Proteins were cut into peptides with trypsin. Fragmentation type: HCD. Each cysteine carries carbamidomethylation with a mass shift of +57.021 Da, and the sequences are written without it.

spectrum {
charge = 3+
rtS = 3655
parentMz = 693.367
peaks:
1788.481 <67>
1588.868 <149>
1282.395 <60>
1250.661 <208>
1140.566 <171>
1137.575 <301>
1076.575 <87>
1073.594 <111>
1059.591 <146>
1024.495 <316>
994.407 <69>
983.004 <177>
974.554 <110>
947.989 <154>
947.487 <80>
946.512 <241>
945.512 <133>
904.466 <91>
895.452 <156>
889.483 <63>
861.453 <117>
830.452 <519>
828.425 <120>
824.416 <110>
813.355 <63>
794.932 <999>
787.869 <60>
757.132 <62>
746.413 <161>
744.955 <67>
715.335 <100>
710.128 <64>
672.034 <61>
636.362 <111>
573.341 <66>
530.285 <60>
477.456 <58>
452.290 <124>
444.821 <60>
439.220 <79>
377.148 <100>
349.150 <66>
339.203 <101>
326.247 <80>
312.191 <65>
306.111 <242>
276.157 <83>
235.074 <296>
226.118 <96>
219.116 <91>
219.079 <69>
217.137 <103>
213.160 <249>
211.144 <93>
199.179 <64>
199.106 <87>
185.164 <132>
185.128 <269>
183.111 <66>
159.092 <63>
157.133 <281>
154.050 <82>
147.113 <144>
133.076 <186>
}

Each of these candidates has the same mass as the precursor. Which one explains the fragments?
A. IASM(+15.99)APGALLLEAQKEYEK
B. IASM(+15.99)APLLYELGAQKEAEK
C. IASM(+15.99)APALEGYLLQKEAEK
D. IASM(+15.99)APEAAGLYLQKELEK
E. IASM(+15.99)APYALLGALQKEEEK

Candidate A, IASM(+15.99)APGALLLEAQKEYEK. Series b and y, matched ions: 17 for A, 9 for B, 9 for C, 9 for D and 9 for E.

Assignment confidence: 0.99
Peak labels:
147.113 → y1
276.157 → y2
439.220 → y3
824.416 → y6
895.452 → y7
1024.495 → y8
1137.575 → y9
1250.661 → y10
746.413 → y13 2+
1588.868 → y14
794.932 → y14 2+
830.452 → y15 2+
947.487 → y17 2+
983.004 → y18 2+
185.128 → b2
715.335 → b8
828.425 → b9
157.133 → a2
672.034 → parent-CH4SO 3+
219.079 → internal-M(+15.99)A
226.118 → internal-APG
235.074 → internal-SM(+15.99)
306.111 → internal-ASM(+15.99)
339.203 → internal-PGAL
377.148 → internal-ASM(+15.99)A
452.290 → internal-PGALL
947.989 → y17 2+ M+1